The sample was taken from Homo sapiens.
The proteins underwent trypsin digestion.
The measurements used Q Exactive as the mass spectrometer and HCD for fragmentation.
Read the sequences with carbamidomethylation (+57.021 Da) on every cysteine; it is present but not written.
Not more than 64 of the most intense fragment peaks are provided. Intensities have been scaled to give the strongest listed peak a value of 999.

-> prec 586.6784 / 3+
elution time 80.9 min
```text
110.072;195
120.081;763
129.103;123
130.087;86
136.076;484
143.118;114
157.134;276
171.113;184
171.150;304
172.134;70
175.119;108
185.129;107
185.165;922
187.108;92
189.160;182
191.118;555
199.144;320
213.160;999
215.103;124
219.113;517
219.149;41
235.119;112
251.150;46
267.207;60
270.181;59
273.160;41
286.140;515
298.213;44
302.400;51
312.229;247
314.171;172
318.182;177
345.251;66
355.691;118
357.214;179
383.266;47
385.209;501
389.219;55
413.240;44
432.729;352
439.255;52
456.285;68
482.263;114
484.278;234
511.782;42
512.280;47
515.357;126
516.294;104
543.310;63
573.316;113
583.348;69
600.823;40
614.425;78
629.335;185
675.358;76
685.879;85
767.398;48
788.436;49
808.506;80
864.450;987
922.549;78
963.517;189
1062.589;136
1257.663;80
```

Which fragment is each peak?
- 175.119: y1
- 516.294: y4
- 573.316: y5
- 355.691: y6++
- 767.398: y7
- 864.450: y8
- 432.729: y8++
- 963.517: y9
- 482.263: y9++
- 1062.589: y10
- 213.160: b2
- 312.229: b3
- 185.165: a2
- 143.118: VA-CO internal
- 171.113: VA internal
- 171.150: VV-CO internal
- 187.108: DV-CO internal
- 199.144: VV internal
- 215.103: DV internal
- 270.181: VVA internal
- 286.140: VAD internal
- 298.213: VVV internal
- 314.171: DVV internal
- 383.266: LVVA internal
- 385.209: VVAD internal
- 413.240: DVVV internal
- 110.072: immonium H
- 120.081: immonium F

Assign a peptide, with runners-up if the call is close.
VLVVADVVVPGHGPPFR
Match confidence: 0.90
Alternatives: nothing close

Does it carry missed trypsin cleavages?
Missed sites: 0.

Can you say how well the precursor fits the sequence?
m/z calculated: 586.6736. Resulting error: +8.3 ppm.

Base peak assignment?
The signal at m/z 213.160 is annotated b2: the first 2 residues (VL), charge 1+.

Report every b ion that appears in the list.
b2 and b3.